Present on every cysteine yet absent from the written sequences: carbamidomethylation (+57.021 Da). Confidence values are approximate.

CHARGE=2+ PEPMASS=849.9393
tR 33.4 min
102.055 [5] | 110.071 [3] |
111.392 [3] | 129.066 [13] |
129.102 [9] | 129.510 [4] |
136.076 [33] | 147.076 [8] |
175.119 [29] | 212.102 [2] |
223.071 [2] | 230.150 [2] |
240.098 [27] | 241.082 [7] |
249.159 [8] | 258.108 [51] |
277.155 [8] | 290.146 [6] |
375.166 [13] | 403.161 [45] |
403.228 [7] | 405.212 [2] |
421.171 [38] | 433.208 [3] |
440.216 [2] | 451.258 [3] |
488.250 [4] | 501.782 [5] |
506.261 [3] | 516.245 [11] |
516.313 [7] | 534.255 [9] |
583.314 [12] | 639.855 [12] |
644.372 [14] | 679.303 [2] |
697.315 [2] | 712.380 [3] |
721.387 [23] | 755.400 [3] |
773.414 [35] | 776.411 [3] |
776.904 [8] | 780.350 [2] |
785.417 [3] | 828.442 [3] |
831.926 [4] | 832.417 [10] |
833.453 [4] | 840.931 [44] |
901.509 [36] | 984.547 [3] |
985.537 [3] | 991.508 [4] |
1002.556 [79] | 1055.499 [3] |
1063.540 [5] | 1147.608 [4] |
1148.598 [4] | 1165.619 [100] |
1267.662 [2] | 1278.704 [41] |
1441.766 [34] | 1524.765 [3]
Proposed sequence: EQYLYTKEQLLDR (confidence 99%)
Chemical formula: C76H119N19O25
Explained intensity: 89%
Bond coverage: 12 of 12
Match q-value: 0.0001
Protein's organism: Homo sapiens
Stretches of unproven order: none
Peaks accounted for:
102.055 [5] "a1" | 110.071 [3] "?" |
111.392 [3] "?" | 129.066 [13] "?" |
129.102 [9] "?" | 129.510 [4] "?" |
136.076 [33] "imm(Y)" | 147.076 [8] "?" |
175.119 [29] "y1" | 212.102 [2] "?" |
223.071 [2] "?" | 230.150 [2] "TK internal" |
240.098 [27] "b2-H2O" | 241.082 [7] "b2-NH3" |
249.159 [8] "YL-CO internal" | 258.108 [51] "b2" |
277.155 [8] "YL internal" | 290.146 [6] "y2" |
375.166 [13] "?" | 403.161 [45] "b3-H2O" |
403.228 [7] "y3" | 405.212 [2] "QYL internal" |
421.171 [38] "b3" | 433.208 [3] "?" |
440.216 [2] "YLY internal" | 451.258 [3] "y7++" |
488.250 [4] "?" | 501.782 [5] "y8++" |
506.261 [3] "a4" | 516.245 [11] "b4-H2O" |
516.313 [7] "y4" | 534.255 [9] "b4" |
583.314 [12] "y9++" | 639.855 [12] "y10++" |
644.372 [14] "y5" | 679.303 [2] "b5-H2O" |
697.315 [2] "b5" | 712.380 [3] "y11-H2O++" |
721.387 [23] "y11++" | 755.400 [3] "y6-H2O" |
773.414 [35] "y6" | 776.411 [3] "y12-H2O++" |
776.904 [8] "y12-NH3++" | 780.350 [2] "b6-H2O" |
785.417 [3] "y12++" | 828.442 [3] "?" |
831.926 [4] "?" | 832.417 [10] "?" |
833.453 [4] "?" | 840.931 [44] "prec-H2O++" |
901.509 [36] "y7" | 984.547 [3] "y8-H2O" |
985.537 [3] "y8-NH3" | 991.508 [4] "?" |
1002.556 [79] "y8" | 1055.499 [3] "b8" |
1063.540 [5] "?" | 1147.608 [4] "y9-H2O" |
1148.598 [4] "y9-NH3" | 1165.619 [100] "y9" |
1267.662 [2] "?" | 1278.704 [41] "y10" |
1441.766 [34] "y11" | 1524.765 [3] "b12"

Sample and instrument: The sample comes from Homo sapiens. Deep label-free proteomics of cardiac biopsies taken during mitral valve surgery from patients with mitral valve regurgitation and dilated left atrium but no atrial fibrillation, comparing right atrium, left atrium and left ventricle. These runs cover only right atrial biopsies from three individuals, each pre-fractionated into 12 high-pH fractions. Sample conditions: material: right atrium biopsy; clinical group: mitral valve regurgitation; fraction: 6. Digested with trypsin. Fragmentation was carried out by HCD, with Q Exactive as the instrument.